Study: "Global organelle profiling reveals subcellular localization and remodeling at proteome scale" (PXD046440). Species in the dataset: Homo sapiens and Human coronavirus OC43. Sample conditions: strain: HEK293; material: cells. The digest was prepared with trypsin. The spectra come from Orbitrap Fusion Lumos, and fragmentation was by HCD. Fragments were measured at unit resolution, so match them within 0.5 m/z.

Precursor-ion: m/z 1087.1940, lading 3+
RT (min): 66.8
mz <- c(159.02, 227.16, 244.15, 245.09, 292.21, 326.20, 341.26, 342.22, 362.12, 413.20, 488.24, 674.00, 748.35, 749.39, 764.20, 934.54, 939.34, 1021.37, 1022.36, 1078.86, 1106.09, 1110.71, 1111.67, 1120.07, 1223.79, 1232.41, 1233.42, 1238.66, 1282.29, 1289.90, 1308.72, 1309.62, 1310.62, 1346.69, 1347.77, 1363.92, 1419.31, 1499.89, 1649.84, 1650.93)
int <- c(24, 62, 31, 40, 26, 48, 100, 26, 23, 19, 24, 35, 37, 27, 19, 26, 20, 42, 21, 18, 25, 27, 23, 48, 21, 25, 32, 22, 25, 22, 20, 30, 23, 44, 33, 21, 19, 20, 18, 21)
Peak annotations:
ion	m/z
y11+	1308.72
y14+ +NNL	1649.84
y19++	1110.71
b2+ +ED	245.09
b2-H2O+	227.16
b22-H2O++	1309.62
y14+ iso1	1650.93
Ranking:
  EDYQFDELNTEILNNLADQELQLNHLK - 0.60
Observed mass: 3258.560 Da